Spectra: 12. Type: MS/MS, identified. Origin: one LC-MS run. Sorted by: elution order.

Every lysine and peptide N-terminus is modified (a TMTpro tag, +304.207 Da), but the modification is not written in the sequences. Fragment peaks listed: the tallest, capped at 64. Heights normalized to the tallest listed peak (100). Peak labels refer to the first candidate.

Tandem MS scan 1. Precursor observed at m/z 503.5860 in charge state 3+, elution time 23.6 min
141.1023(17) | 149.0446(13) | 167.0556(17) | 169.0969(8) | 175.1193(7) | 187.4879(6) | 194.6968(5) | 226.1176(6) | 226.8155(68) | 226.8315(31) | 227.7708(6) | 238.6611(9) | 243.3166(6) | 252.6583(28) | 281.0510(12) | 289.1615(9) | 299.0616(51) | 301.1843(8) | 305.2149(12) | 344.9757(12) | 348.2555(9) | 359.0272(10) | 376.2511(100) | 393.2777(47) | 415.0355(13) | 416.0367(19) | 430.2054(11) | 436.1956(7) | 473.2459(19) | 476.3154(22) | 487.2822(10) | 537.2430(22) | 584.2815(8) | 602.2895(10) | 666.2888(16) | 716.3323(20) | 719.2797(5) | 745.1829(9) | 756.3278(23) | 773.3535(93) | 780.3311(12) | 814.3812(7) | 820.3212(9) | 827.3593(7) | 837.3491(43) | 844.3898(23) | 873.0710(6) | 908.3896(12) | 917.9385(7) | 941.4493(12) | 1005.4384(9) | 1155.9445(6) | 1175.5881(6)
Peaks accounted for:
- y1 +R, 175.1193
- y2 +N, 289.1615
- y3 +M(+15.99), 436.1956
- y4 +T, 537.2430
- y5 +E, 666.2888
- y6 +N, 780.3311
- y7 +G, 837.3491
- y8 +A, 908.3896
- y9 +P, 1005.4384
- b1 +A, 376.2511
- y4-CH4SO, 473.2459
- y5-CH4SO, 602.2895
- y6-CH4SO, 716.3323
- y7-CH4SO, 773.3535
- y7-NH3, 820.3212
- y8-CH4SO, 844.3898
- b2-NH3, 487.2822
- a1, 348.2555
- a2, 476.3154
- int PAG, 226.1176
- whole tag, 305.2149
Best match: AQPAGNETM(+15.99)NR, 99%
Monoisotopic mass: 1507.7374 Da
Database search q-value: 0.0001
Protein's organism: Bdellovibrio bacteriovorus
Measured neutral mass: 1507.736 Da

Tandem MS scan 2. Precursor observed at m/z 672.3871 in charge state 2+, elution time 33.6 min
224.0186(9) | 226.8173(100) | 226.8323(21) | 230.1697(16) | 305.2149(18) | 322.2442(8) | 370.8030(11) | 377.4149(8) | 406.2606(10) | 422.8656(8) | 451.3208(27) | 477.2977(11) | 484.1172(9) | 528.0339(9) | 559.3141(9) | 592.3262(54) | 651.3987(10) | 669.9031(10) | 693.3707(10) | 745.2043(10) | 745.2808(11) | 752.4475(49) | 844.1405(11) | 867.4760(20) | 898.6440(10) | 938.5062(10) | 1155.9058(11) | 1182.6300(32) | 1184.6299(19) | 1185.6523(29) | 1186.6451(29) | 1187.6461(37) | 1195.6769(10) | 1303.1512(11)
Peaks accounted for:
- y1 +K, 451.3208
- y3 +AE, 651.3987
- y4 +T, 752.4475
- y5 +D, 867.4760
- y6 +A, 938.5062
- b1 +T, 406.2606
- b2 +A, 477.2977
- b3 +D, 592.3262
- b4 +T, 693.3707
- whole tag, 305.2149
Best match: TADTAEK, 98%
Monoisotopic mass: 1342.7589 Da
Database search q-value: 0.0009
Protein's organism: Bdellovibrio bacteriovorus
Measured neutral mass: 1342.760 Da

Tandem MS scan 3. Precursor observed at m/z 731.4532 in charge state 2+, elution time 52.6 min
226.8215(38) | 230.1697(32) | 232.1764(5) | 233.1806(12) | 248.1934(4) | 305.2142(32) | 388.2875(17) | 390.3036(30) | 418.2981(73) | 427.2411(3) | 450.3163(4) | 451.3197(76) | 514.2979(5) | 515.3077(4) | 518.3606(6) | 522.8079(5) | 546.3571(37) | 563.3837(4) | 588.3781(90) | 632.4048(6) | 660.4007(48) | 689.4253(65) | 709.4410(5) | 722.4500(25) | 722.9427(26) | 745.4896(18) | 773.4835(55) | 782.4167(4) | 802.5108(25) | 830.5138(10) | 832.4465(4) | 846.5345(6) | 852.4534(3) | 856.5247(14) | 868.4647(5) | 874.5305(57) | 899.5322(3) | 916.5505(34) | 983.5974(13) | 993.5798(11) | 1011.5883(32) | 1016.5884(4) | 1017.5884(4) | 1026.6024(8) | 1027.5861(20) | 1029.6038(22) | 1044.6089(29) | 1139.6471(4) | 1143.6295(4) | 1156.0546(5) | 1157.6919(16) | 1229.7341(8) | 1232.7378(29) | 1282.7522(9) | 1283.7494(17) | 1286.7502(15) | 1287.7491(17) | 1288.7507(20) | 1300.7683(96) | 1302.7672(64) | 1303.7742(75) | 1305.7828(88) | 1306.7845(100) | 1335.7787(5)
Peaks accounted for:
- y1 +K, 451.3197
- y2 +H, 588.3781
- y3 +T, 689.4253
- y4 +L, 802.5108
- y5 +N, 916.5505
- y6 +Q, 1044.6089
- y6^2, 522.8079
- b1 +L, 418.2981
- b2 +Q, 546.3571
- b3 +N, 660.4007
- b4 +L, 773.4835
- b5 +T, 874.5305
- b6 +H, 1011.5883
- y5-NH3, 899.5322
- y6-H2O, 1026.6024
- y6-NH3, 1027.5861
- y6-NH3^2, 514.2979
- b5-H2O, 856.5247
- b6-H2O, 993.5798
- a1, 390.3036
- a2, 518.3606
- a3, 632.4048
- a4, 745.4896
- a5, 846.5345
- a6, 983.5974
- p-H2O^2, 722.4500
- p-NH3^2, 722.9427
- whole tag, 305.2142
Best match: LQNLTHK, 99%
Monoisotopic mass: 1460.8960 Da
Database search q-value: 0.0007
Protein's organism: Bdellovibrio bacteriovorus
Measured neutral mass: 1460.892 Da

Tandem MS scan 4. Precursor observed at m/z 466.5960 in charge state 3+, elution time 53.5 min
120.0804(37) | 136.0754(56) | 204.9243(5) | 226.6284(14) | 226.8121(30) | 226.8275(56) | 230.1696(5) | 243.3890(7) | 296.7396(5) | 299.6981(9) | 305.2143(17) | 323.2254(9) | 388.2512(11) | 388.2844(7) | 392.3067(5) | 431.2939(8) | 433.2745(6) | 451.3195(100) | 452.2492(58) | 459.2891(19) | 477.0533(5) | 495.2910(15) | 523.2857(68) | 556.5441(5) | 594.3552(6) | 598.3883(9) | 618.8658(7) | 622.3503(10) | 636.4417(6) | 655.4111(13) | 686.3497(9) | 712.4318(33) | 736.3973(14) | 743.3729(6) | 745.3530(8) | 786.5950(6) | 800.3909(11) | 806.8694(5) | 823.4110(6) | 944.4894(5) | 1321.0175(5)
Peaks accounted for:
- y1 +K, 451.3195
- y2 +F, 598.3883
- y2^2, 299.6981
- y3 +G, 655.4111
- y4 +G, 712.4318
- b1 +M(+15.99), 452.2492
- b2 +A, 523.2857
- b3 +Y, 686.3497
- b4 +G, 743.3729
- b5 +G, 800.3909
- b2-CH4SO, 459.2891
- b3-CH4SO, 622.3503
- b5-CH4SO, 736.3973
- a2, 495.2910
- immonium F, 120.0804
- immonium Y, 136.0754
- whole tag, 305.2143
Best match: M(+15.99)AYGGFK, 99%
Monoisotopic mass: 1396.7670 Da
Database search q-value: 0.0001
Protein's organism: Bdellovibrio bacteriovorus
Measured neutral mass: 1396.766 Da

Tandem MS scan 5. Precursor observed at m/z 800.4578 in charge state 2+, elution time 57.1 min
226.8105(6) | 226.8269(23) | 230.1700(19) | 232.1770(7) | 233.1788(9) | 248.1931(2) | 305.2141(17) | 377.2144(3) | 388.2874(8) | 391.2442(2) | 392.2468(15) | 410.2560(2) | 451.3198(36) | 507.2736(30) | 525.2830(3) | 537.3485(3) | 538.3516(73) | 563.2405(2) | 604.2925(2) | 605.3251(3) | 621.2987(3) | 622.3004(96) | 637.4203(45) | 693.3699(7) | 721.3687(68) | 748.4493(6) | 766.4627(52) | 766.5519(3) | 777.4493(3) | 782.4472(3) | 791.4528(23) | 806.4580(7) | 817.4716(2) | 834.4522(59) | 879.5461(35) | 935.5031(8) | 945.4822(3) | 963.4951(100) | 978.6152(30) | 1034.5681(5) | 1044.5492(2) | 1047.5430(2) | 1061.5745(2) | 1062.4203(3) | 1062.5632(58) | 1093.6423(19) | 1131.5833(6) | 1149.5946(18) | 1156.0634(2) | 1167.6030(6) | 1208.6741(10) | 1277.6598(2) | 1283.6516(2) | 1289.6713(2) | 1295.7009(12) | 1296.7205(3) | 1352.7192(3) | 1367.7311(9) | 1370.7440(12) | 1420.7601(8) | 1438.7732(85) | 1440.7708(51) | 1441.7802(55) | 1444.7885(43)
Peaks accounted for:
- y1 +K, 451.3198
- y2 +S, 538.3516
- y3 +V, 637.4203
- y4 +E, 766.4627
- y5 +I, 879.5461
- y6 +V, 978.6152
- y7 +D, 1093.6423
- y8 +D, 1208.6741
- b1 +S, 392.2468
- b2 +D, 507.2736
- b3 +D, 622.3004
- b4 +V, 721.3687
- b5 +I, 834.4522
- b6 +E, 963.4951
- b7 +V, 1062.5632
- b8 +S, 1149.5946
- y4-H2O, 748.4493
- b3-H2O, 604.2925
- b6-H2O, 945.4822
- b7-H2O, 1044.5492
- b8-H2O, 1131.5833
- a4, 693.3699
- a5, 806.4580
- a6, 935.5031
- a7, 1034.5681
- p-H2O^2, 791.4528
- whole tag, 305.2141
Best match: SDDVIEVSK, 99%
Monoisotopic mass: 1598.9012 Da
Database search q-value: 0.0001
Protein's organism: Bdellovibrio bacteriovorus
Measured neutral mass: 1598.901 Da

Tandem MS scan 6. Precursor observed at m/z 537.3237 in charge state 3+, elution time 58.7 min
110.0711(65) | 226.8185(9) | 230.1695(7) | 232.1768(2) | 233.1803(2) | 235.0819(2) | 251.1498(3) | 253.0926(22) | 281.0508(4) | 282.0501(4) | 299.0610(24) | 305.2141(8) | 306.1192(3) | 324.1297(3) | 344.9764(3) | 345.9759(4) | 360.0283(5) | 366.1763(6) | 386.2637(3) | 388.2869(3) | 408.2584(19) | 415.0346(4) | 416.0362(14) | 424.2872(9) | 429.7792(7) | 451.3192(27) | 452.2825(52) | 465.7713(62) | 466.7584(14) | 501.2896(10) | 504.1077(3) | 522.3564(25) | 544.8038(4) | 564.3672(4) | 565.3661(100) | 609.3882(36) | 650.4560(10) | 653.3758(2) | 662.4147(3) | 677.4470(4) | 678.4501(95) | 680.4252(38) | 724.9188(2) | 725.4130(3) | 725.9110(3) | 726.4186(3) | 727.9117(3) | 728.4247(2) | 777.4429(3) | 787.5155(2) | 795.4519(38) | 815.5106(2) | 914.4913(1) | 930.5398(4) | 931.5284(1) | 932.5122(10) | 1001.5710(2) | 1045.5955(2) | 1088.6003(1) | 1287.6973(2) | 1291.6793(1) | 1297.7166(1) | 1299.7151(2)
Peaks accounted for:
- y1 +K, 451.3192
- y2 +A, 522.3564
- y3 +S, 609.3882
- y4 +A, 680.4252
- y5 +D, 795.4519
- y6 +H, 932.5122
- y6^2, 466.7584
- y7 +I, 1045.5955
- b1 +F, 452.2825
- b2 +I, 565.3661
- b3 +I, 678.4501
- b4 +H, 815.5106
- b4^2, 408.2584
- b5 +D, 930.5398
- b5^2, 465.7713
- b6 +A, 1001.5710
- b6^2, 501.2896
- b7 +S, 1088.6003
- b7^2, 544.8038
- y4-H2O, 662.4147
- y5-H2O, 777.4429
- y6-H2O, 914.4913
- a1, 424.2872
- a3, 650.4560
- a4, 787.5155
- int IH, 251.1498
- int HD, 253.0926
- int HDA, 324.1297
- int IHD, 366.1763
- immonium H, 110.0711
- whole tag, 305.2141
Best match: FIIHDASAK, 99%
Monoisotopic mass: 1608.9485 Da
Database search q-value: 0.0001
Protein's organism: Bdellovibrio bacteriovorus
Measured neutral mass: 1608.949 Da

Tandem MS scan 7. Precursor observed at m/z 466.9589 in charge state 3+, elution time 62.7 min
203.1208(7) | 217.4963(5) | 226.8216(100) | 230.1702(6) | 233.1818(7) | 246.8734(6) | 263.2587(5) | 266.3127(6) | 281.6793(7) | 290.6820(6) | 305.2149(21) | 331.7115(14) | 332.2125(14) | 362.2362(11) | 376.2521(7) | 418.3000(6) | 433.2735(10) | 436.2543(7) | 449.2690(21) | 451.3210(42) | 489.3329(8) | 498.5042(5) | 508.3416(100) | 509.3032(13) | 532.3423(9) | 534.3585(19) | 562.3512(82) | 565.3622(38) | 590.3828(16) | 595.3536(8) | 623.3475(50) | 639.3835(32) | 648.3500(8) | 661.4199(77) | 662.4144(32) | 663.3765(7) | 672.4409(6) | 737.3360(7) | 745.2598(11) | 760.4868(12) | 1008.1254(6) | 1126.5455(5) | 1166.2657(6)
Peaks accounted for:
- y1 +K, 451.3210
- y2 +G, 508.3416
- y3 +M, 639.3835
- b2 +SG, 449.2690
- b3 +I, 562.3512
- b4 +V, 661.4199
- b5 +V, 760.4868
- a3, 534.3585
- whole tag, 305.2149
Best match: SGIVVMGK, 99%
Monoisotopic mass: 1397.8562 Da
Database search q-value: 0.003
Protein's organism: Bdellovibrio bacteriovorus
Measured neutral mass: 1397.855 Da

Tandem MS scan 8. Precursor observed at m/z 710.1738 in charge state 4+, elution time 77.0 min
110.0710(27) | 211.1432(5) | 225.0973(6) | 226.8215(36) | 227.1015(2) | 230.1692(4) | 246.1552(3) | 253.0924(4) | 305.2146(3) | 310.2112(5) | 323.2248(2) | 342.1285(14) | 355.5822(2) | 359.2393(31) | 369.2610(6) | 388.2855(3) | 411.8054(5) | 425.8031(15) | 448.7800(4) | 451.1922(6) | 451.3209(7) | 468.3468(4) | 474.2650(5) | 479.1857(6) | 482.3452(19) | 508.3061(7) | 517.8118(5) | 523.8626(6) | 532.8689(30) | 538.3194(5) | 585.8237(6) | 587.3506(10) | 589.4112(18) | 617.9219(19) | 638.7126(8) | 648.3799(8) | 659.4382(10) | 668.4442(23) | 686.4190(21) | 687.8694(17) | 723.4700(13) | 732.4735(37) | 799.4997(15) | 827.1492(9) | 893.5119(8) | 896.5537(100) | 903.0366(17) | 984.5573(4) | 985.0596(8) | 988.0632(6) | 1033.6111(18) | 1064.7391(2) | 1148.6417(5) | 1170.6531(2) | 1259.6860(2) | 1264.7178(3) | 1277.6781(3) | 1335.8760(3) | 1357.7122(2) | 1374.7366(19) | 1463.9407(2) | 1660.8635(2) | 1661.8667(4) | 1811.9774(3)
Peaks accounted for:
- y2 +AR, 246.1552
- y3 +I, 359.2393
- y4 +D, 474.2650
- y5 +L, 587.3506
- y6 +V, 686.4190
- y7 +I, 799.4997
- y8 +P, 896.5537
- y8^2, 448.7800
- y9 +H, 1033.6111
- y10 +D, 1148.6417
- y11 +E, 1277.6781
- y12 +P, 1374.7366
- y12^2, 687.8694
- y15 +GTQ, 1660.8635
- b1^2 +K, 369.2610
- b2^2 +I, 425.8031
- b3^2 +I, 482.3452
- b4 +T, 1064.7391
- b4^2, 532.8689
- b5^2 +I, 589.4112
- b6^2 +G, 617.9219
- b7 +T, 1335.8760
- b7^2, 668.4442
- b8 +Q, 1463.9407
- b8^2, 732.4735
- b11^2 +PED, 903.0366
- b17^3, 827.1492
- y9-H2O^2, 508.3061
- y12-NH3, 1357.7122
- b4-H2O^2, 523.8626
- b7-H2O^2, 659.4382
- b8-H2O^2, 723.4700
- int PI, 211.1432
- int DH-CO, 225.0973
- int PE, 227.1015
- int DH, 253.0924
- int PIV, 310.2112
- int PED, 342.1285
- int PEDH, 479.1857
- int PIVLD, 538.3194
- immonium H, 110.0710
- whole tag, 305.2146
- y15 13C, 1661.8667
Best match: KIITIGTQPEDHPIVLDIAR, 99%
Monoisotopic mass: 2836.6672 Da
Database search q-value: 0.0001
Protein's organism: Bdellovibrio bacteriovorus
Measured neutral mass: 2836.666 Da

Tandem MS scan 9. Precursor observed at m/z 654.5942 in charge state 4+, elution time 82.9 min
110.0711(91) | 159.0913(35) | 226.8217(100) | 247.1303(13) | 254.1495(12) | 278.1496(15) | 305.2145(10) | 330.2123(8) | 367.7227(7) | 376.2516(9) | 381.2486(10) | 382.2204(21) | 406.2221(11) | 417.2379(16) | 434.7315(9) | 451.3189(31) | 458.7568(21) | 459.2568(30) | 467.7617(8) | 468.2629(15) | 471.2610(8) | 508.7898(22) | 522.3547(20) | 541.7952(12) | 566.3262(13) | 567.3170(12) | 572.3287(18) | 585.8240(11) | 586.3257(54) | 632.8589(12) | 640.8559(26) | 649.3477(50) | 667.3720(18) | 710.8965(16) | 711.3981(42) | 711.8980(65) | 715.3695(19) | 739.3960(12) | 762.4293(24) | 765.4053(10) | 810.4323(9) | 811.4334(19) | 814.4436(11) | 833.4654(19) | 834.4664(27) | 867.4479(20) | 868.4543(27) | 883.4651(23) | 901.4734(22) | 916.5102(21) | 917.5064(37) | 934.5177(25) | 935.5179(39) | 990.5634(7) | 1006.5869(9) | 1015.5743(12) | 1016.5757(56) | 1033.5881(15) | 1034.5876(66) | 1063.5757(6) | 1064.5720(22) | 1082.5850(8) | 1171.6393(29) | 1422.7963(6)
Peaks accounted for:
- y1 +K, 451.3189
- y2 +A, 522.3547
- y3^2 +H, 330.2123
- y11^2, 715.3695
- b2 +NF, 566.3262
- b3 +T, 667.3720
- b4 +F, 814.4436
- b5 +S, 901.4734
- y6-NH3^2, 471.2610
- b5-H2O, 883.4651
- immonium H, 110.0711
- immonium W, 159.0913
- whole tag, 305.2145
Best match: NFTFSWVAGDLDQNGHAK, 90%
Monoisotopic mass: 2614.3425 Da
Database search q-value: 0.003
Protein's organism: Bdellovibrio bacteriovorus
Measured neutral mass: 2614.348 Da

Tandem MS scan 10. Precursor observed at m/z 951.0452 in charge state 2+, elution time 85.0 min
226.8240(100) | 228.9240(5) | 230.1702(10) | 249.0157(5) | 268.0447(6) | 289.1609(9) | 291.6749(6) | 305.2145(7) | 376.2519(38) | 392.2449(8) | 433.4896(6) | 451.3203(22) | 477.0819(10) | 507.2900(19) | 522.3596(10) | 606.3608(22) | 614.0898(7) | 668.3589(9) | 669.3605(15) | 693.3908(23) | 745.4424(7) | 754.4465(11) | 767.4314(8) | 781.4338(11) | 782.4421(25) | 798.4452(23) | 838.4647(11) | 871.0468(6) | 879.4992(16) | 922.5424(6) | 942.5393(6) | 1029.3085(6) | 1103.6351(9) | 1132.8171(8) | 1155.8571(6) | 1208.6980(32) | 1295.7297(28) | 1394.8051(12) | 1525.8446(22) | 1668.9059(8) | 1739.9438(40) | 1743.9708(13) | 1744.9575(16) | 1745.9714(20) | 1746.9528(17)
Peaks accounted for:
- y2 +NR, 289.1609
- y7, 798.4452
- y11, 1208.6980
- y12 +S, 1295.7297
- y13 +V, 1394.8051
- y14 +M, 1525.8446
- b1 +A, 376.2519
- b2 +M, 507.2900
- b3 +V, 606.3608
- b4 +S, 693.3908
- b8, 1103.6351
- p-NH3^2, 942.5393
- whole tag, 305.2145
Best match: AMVSPSLLPLGIENR, 90%
Monoisotopic mass: 1900.0777 Da
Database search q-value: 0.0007
Protein's organism: Bdellovibrio bacteriovorus
Measured neutral mass: 1900.076 Da

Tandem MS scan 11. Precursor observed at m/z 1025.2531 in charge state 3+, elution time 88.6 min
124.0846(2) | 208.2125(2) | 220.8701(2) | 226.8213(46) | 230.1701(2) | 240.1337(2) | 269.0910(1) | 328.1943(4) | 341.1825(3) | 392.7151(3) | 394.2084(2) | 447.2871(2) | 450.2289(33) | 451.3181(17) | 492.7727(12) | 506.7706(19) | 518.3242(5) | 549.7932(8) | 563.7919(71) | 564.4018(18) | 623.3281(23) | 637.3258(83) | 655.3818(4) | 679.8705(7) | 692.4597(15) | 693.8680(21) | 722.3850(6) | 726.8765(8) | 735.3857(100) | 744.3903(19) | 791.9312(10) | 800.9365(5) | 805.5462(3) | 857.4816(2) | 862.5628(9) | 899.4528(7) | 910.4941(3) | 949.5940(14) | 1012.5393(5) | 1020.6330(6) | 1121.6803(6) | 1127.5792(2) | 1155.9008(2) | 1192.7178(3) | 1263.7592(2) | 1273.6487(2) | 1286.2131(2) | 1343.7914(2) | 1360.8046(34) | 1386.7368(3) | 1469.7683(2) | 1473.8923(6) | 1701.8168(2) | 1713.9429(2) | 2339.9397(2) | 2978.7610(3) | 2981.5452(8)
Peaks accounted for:
- y1 +K, 451.3181
- y2 +L, 564.4018
- y3 +Q, 692.4597
- y4 +L, 805.5462
- y5 +G, 862.5628
- y6 +S, 949.5940
- y7 +A, 1020.6330
- y8 +T, 1121.6803
- y9 +A, 1192.7178
- y10 +A, 1263.7592
- y11 +P, 1360.8046
- y12 +L, 1473.8923
- b2 +AA, 447.2871
- b3 +A, 518.3242
- b4 +H, 655.3818
- b4^2, 328.1943
- b5^2 +E, 392.7151
- b6 +D, 899.4528
- b6^2, 450.2289
- b7 +I, 1012.5393
- b7^2, 506.7706
- b8^2 +N, 563.7919
- b9 +F, 1273.6487
- b9^2, 637.3258
- b10 +I, 1386.7368
- b10^2, 693.8680
- b11^2 +T, 744.3903
- b12^2 +I, 800.9365
- b13 +L, 1713.9429
- b13^2, 857.4816
- y11-NH3, 1343.7914
- b11-H2O, 1469.7683
- b11-H2O^2, 735.3857
- b12-H2O^2, 791.9312
- int PAA, 240.1337
- int PAAT, 341.1825
Best match: AAAHEDINFITILPAATASGLQLK, 99%
Monoisotopic mass: 3072.7469 Da
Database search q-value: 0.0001
Protein's organism: Bdellovibrio bacteriovorus
Measured neutral mass: 3072.737 Da

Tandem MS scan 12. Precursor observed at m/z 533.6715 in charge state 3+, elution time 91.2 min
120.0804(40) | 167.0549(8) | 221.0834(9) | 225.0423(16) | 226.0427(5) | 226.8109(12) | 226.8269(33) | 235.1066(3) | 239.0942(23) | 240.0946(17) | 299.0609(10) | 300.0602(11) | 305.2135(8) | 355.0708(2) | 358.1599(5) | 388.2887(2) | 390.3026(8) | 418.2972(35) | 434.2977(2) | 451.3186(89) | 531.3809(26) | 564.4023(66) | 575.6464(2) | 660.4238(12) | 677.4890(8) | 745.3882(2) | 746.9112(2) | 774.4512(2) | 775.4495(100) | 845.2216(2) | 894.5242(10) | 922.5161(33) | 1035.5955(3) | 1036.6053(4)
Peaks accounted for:
- y1 +K, 451.3186
- y2 +L, 564.4023
- y3 +L, 677.4890
- b1 +I, 418.2972
- b2 +I, 531.3809
- b3 +E, 660.4238
- b4 +D, 775.4495
- b5 +F, 922.5161
- b6 +L, 1035.5955
- a1, 390.3026
- a5, 894.5242
- int IED, 358.1599
- immonium F, 120.0804
- whole tag, 305.2135
Best match: IIEDFLLK, 99%
Monoisotopic mass: 1597.9940 Da
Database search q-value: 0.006
Protein's organism: Bdellovibrio bacteriovorus
Measured neutral mass: 1597.993 Da

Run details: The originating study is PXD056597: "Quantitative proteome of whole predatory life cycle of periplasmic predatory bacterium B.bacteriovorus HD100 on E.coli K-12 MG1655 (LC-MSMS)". Sample from Bdellovibrio bacteriovorus HD100. Proteolysis: trypsin. Spectrometer: Orbitrap Fusion Lumos.